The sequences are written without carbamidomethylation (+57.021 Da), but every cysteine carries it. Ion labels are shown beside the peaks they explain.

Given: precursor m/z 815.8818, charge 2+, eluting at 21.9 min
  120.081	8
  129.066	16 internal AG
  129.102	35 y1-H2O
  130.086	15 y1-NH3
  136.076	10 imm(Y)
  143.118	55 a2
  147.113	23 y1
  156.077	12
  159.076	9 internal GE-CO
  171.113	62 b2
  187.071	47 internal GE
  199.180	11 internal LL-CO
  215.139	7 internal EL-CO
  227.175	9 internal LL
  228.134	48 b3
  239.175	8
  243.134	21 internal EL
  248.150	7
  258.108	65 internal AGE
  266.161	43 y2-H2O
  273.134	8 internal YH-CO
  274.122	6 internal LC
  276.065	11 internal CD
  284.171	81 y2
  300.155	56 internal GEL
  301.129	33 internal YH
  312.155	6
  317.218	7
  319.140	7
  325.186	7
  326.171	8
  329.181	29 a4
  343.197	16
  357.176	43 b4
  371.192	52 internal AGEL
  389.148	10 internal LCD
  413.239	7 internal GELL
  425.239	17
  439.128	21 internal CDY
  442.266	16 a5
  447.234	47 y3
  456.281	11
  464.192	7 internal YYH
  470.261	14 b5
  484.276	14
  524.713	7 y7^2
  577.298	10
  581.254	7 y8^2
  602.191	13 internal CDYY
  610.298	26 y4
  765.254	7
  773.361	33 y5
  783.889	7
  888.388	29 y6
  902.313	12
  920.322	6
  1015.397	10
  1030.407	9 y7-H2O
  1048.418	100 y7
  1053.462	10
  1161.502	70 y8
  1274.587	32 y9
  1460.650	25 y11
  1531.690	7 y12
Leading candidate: VAGELLCDYYYHK (prob. 99%)
PTMs: only the fixed ones
Molecular formula: C75H107N17O22S
Precursor error: -0.4 ppm
Backbone bonds with an ion: 12 of 12
Observed mass: 1629.749 Da

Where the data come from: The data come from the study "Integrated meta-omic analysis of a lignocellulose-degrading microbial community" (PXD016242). The sample: organism: SEM1b microbial consortium (Ruminiclostridium thermocellum, Coprothermobacter proteolyticus, Methanothermobacter thermautotrophicus and others); material: cells from culture; medium: spruce cellulose medium; time: 13 h. Proteins were proteolysed with trypsin. Tandem mass spectra were obtained on Q Exactive by means of HCD fragmentation.